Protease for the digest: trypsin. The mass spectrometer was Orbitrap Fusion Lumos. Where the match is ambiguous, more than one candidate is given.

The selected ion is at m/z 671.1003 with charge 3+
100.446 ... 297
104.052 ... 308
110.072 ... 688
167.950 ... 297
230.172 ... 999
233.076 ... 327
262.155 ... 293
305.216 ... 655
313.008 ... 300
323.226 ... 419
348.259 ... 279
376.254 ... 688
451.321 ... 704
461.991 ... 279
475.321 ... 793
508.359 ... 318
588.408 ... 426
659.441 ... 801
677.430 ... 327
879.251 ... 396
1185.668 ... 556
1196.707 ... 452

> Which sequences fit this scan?
(tmtpro)-AVIAPSGVEK(tmtpro)K(tmtpro)
Conf.: secure

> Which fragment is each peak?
{"cleaved tag": 305.216, "a1": 348.259, "b1": 376.254, "y1": 451.321, "b2": 475.321, "b3": 588.408, "b4": 659.441}

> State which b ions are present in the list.
b1, b2, b3 and b4.